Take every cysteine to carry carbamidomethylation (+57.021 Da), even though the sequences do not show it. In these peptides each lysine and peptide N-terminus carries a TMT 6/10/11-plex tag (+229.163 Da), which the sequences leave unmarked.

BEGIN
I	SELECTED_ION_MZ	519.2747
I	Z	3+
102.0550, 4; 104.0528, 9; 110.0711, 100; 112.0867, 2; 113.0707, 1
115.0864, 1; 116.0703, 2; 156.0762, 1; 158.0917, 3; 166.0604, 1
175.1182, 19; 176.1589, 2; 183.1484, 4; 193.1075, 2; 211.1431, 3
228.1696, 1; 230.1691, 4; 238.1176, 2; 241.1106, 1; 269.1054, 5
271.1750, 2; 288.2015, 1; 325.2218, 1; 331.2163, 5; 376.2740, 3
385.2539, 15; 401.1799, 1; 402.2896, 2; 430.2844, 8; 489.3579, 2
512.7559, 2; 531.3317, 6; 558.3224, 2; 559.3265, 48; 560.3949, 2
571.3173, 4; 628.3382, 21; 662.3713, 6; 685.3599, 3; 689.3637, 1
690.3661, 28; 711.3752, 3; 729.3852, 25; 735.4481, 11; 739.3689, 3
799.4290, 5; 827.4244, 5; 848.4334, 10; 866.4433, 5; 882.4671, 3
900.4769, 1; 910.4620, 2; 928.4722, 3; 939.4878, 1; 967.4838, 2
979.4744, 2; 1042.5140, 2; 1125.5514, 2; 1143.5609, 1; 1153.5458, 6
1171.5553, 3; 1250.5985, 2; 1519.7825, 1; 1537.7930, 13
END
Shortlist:
1) TVEMHTGGEPLR: 99%
Modified residues: only the fixed ones
Molecular formula: C63[13C]4H111N18[15N]O21S
Mass error: -0.3 ppm
Matched intensity: 86%
Bond coverage: 11 of 11
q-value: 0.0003
Protein match: trans-L-3-hydroxyproline dehydratase (NEMVEDRAFT_v1g231235, A7SZV9)
Residues: 23-34
Order taken from the database: none
Assigned peaks:
m/z 175.12: y1
m/z 288.20: y2
m/z 385.25: y3
m/z 571.32: y5
m/z 628.34: y6
m/z 729.39: y7
m/z 866.44: y8
m/z 331.22: b1
m/z 430.28: b2
m/z 559.33: b3
m/z 690.37: b4
m/z 827.42: b5
m/z 928.47: b6
m/z 1042.51: b8
m/z 1171.56: b9
m/z 158.09: y1-NH3
m/z 271.18: y2-NH3
m/z 711.38: y7-H2O
m/z 848.43: y8-H2O
m/z 979.47: y9-H2O
m/z 910.46: b6-H2O
m/z 967.48: b7-H2O
m/z 512.76: b8-H2O^2
m/z 1153.55: b9-H2O
m/z 1250.60: b10-H2O
m/z 402.29: a2
m/z 531.33: a3
m/z 662.37: a4
m/z 799.43: a5
m/z 900.48: a6
m/z 1143.56: a9
m/z 183.15: PL-CO internal
m/z 211.14: PL internal
m/z 241.11: MH-CO internal
m/z 269.11: MH internal
m/z 102.06: imm(E)
m/z 104.05: imm(M)
m/z 110.07: imm(H)
m/z 112.09: imm(R-NH3)
m/z 230.17: cleaved tag

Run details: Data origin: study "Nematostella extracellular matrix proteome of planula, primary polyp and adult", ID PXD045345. Sample source (organism): Nematostella vectensis. Experimental condition: material: decellularized mesoglea (extracellular matrix). Digest: trypsin. Spectra from Q Exactive.